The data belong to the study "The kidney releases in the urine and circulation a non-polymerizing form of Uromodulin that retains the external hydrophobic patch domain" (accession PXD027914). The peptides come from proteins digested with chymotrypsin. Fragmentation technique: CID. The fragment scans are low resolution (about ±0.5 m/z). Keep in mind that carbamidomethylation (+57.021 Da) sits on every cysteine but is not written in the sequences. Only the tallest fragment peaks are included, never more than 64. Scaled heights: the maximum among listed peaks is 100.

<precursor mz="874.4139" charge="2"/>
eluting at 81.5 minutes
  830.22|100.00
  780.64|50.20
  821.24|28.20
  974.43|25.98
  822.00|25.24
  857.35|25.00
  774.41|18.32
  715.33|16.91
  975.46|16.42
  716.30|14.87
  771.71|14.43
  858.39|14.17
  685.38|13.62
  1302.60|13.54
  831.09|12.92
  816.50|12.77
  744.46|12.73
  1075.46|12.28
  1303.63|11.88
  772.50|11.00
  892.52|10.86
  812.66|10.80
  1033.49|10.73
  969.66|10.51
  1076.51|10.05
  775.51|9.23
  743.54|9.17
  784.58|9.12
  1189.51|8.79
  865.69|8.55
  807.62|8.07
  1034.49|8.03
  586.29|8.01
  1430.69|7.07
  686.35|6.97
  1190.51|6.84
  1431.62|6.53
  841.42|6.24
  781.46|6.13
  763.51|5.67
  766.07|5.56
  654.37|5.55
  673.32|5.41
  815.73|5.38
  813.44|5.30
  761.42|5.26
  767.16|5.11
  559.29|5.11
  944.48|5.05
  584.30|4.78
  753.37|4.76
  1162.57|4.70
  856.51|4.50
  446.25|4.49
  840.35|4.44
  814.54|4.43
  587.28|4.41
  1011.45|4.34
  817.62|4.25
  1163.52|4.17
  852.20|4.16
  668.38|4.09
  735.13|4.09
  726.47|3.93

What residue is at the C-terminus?
A, that is, alanine.

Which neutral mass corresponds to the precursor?
1746.813 Da = 2 × (m/z − 1.00728).

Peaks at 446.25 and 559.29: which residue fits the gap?
The gap comes to 113.04. The residue that fits is leucine or isoleucine (L/I), residue mass 113.08.

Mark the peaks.
446.25 y4
559.29 y5 +L
673.32 y6 +N
774.41 y7 +T
1033.49 y9 +CV
1162.57 y10 +E
586.29 b5
715.33 b6 +E
974.43 b8 +CV
1075.46 b9 +T
1189.51 b10 +N
1302.60 b11 +L
1430.69 b12 +Q
780.64 b13^2 +E
830.22 b14^2 +V
856.51 y8-17
857.35 b7-18
865.69 precursor-18^2
775.51 y7 isotope
858.39 b7-18 isotope
975.46 b8 isotope
1034.49 y9 isotope
1076.51 b9 isotope
1163.52 y10 isotope
1190.51 b10 isotope
1303.63 b11 isotope
1431.62 b12 isotope

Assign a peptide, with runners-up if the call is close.
DNKDLECVTNLQEVA - very strong, 99%

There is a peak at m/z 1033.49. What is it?
m/z 1033.49, ion y9, the last 9 residues (CVTNLQEVA), charge 1+.